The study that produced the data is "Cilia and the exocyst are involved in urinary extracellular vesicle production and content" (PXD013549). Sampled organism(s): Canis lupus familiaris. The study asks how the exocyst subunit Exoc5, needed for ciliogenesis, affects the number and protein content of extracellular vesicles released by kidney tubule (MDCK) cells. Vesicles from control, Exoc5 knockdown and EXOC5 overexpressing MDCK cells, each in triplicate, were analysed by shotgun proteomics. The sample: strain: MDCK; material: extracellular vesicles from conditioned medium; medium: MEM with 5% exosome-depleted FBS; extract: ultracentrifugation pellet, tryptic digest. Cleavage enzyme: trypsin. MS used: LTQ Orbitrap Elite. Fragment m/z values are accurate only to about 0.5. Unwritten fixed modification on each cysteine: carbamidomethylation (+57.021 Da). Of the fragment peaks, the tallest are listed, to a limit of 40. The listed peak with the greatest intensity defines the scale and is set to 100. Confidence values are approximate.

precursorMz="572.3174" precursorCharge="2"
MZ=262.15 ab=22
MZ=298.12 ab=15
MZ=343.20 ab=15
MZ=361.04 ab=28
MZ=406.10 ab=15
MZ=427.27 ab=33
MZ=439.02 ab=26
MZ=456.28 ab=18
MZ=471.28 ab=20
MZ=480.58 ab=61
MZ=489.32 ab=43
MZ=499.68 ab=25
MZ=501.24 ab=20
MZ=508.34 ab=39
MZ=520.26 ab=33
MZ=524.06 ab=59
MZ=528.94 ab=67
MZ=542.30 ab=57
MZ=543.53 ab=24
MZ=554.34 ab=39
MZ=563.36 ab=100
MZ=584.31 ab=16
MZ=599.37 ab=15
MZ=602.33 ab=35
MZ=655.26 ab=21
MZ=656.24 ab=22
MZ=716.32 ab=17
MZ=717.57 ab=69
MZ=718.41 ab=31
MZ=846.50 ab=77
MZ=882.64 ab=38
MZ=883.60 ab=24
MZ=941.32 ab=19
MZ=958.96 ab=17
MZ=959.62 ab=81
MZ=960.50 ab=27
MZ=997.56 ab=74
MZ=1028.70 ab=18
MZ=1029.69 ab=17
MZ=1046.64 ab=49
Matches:
- PSLEDLKVDK - 0.99
Monoisotopic mass: 1142.6183 Da | Matched intensity: 68% | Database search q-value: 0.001 | Precursor neutral mass: 1142.620 Da | Residues whose order the peaks leave open: K7-V8
Identified fragments: y2 at 262.15; b3 at 298.12; y3-H2O at 343.20; b4 at 427.27; y4-H2O or y8-H2O++ at 471.28; y8++ at 480.58; y4 at 489.32; y9++ at 524.06; b5 at 542.30; parent-H2O++ at 563.36; y5 at 602.33; b6 at 655.26; y6 at 717.57; y6 13C at 718.41; y7 at 846.50; b8 at 882.64; b8 13C at 883.60; y8 at 959.62; y8 13C at 960.50; b9 at 997.56; y9-H2O at 1028.70; y9 at 1046.64